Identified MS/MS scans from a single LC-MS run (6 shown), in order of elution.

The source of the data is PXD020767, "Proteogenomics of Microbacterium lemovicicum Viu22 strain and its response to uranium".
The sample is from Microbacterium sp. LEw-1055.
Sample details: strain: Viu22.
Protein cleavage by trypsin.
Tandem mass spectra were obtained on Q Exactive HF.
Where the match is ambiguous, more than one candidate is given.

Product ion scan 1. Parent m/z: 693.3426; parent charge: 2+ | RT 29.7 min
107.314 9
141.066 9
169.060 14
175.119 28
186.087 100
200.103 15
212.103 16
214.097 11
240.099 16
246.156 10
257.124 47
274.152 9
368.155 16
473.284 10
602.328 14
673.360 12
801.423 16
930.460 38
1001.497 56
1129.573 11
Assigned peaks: 175.12: y1 +R, 246.16: y2 +A, 473.28: y4 +NL, 602.33: y5 +E, 673.36: y6 +A, 801.42: y7 +Q, 930.46: y8 +E, 1001.50: y9 +A, 1129.57: y10 +Q, 186.09: b2 +AN, 257.12: b3 +A, 169.06: b2-NH3, 240.10: b3-NH3, 368.16: b4-NH3, 200.10: internal-AQ
Peptide candidates:
1) ANAQAEQAENLAR	0.99
Molecular formula: C55H92N20O22
Backbone bonds with an ion: 10 of 12

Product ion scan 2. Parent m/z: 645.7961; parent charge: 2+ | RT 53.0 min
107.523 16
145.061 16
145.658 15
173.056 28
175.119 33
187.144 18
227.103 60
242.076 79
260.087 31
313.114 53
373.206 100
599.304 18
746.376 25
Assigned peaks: 373.21: y3 +PEK, 599.30: y5 +PE, 746.38: y6 +F, 173.06: b2 +DG, 260.09: b3 +S, 242.08: b3-H2O, 313.11: b4-H2O, 145.06: a2, 227.10: internal-PE
Peptide candidates:
1) DGSAVDFPEPEK	0.90
Molecular formula: C56H83N13O22
Backbone bonds with an ion: 5 of 11

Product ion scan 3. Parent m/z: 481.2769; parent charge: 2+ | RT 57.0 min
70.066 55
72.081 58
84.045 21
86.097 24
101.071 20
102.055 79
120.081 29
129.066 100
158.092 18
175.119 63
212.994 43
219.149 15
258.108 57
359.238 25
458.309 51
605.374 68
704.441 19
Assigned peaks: 175.12: y1 +R, 359.24: y3 +AI, 458.31: y4 +V, 605.37: y5 +F, 704.44: y6 +V, 129.07: b2 +AG, 258.11: b3 +E, 158.09: y1-NH3, 101.07: a2, 72.08: Imm-V, 84.05: Imm-E-H2O, 86.10: Imm-L/I, 102.06: Imm-E, 120.08: Imm-F
Peptide candidates:
1) AGEVFVAIR	0.99
Molecular formula: C44H72N12O12
Backbone bonds with an ion: 6 of 8

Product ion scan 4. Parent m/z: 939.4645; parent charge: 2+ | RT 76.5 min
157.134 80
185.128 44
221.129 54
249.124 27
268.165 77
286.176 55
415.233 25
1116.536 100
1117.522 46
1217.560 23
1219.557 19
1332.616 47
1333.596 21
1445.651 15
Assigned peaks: 1116.54: y10, 1217.56: y11 +T, 1332.62: y12 +D, 185.13: b2 +AI, 286.18: b3 +T, 268.17: b3-H2O, 415.23: b4-H2O, 157.13: a2, 221.13: internal-TF-CO, 249.12: internal-TF
Peptide candidates:
1) AITFIDTPGHEAFTAMR	0.90
Molecular formula: C84H128N22O25S
Backbone bonds with an ion: 5 of 16

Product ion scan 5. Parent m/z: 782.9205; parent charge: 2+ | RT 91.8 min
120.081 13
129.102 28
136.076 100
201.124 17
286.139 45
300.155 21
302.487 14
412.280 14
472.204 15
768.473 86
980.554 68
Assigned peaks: 768.47: y7, 980.55: y9 +PD, 286.14: b3 +GDL, 472.20: b5 +AD, 300.16: internal-DLA
Peptide candidates:
1) GDLADIPDPALQALR	0.90
Molecular formula: C68H113N19O23
Backbone bonds with an ion: 4 of 14

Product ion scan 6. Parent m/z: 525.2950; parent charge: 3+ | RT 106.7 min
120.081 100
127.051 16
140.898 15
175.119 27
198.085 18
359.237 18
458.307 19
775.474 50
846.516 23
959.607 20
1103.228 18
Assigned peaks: 175.12: y1 +R, 359.24: y3 +AL, 458.31: y4 +V, 775.47: y7 +GFL, 846.52: y8 +A, 959.61: y9 +L, 127.05: b2-H2O, 198.09: b3-H2O, 120.08: Imm-F
Peptide candidates:
1) GSASPSQLAGFLVALR	0.90
Molecular formula: C70H116N20O21
Backbone bonds with an ion: 6 of 15